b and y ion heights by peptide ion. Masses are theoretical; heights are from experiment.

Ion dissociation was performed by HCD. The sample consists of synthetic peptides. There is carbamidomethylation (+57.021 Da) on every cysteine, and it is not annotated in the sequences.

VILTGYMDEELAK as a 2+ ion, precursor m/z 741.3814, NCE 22
147.113 108 y1
213.160 999 b2
218.150 43 y2
326.244 359 b3
427.292 254 b4
484.313 50 b5
578.763 71 y10(2+)
589.319 45 y5
635.305 700 y11(2+)
647.376 62 b6
704.346 230 y6
835.387 280 y7
998.450 251 y8
1055.471 608 y9
1156.519 661 y10
1269.603 690 y11

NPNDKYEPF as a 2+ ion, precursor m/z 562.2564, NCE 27
166.086 89 y1
212.103 44 b2
263.139 999 y2
326.146 21 b3
479.717 28 b8(2+)
505.235 372 y8(2+)
569.268 31 b5
732.331 40 b6
798.367 52 y6
861.374 373 b7
912.410 83 y7
1009.463 26 y8

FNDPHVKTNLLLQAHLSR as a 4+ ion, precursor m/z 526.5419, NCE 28
175.119 33 y1
256.651 65 y4(2+)
262.119 174 b2
262.151 48 y2
292.169 35 y5(2+)
306.132 2 b5(2+)
313.191 5 y8(3+)
350.885 3 y9(3+)
355.666 2 b6(2+)
356.198 37 y6(2+)
375.235 98 y3
377.146 193 b3
412.741 122 y7(2+)
419.714 9 b7(2+)
422.582 4 y11(3+)
465.281 69 y12(3+)
469.283 94 y8(2+)
498.303 43 y13(3+)
512.294 146 y4
525.825 59 y9(2+)
543.990 204 y14(3+)
576.341 999 y15(3+)
582.846 24 y10(2+)
583.331 200 y5
583.801 23 b10(2+)
611.257 23 b5
614.672 226 b16(3+)
614.683 226 y16(3+)
633.370 69 y11(2+)
640.343 26 b11(2+)
652.697 375 y17(3+)
696.885 14 b12(2+)
697.417 92 y12(2+)
710.326 21 b6
711.390 200 y6
746.952 76 y13(2+)
815.481 18 y14(2+)
824.474 133 y7
838.421 4 b7
864.007 14 y15(2+)
937.558 30 y8